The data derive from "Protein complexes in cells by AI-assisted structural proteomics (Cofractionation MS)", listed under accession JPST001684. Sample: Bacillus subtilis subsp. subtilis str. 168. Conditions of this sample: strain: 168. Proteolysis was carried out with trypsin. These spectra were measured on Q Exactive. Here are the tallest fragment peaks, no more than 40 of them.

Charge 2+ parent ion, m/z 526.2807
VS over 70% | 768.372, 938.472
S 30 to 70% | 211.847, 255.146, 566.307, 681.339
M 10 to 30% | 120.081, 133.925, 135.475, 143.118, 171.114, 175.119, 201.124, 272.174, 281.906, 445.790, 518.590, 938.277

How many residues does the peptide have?
The peptide is 9 residues long.

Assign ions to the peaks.
175.119 = y1 +R, 272.174 = y2 +P, 566.307 = y4 +FF, 681.339 = y5 +D, 768.372 = y6 +S, 938.472 = y8 +GL, 171.114 = b2 +LG, 255.146 = y2-NH3, 143.118 = a2, 201.124 = internal LS, 120.081 = imm. F

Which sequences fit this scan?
{"LGLSDFFPR": "firm"}

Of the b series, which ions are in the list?
b2.

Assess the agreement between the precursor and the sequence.
Computed m/z 526.2822, giving -2.8 ppm error.

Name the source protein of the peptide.
3'-5' exonuclease DinG (dinG, P54394), residues 697 to 705.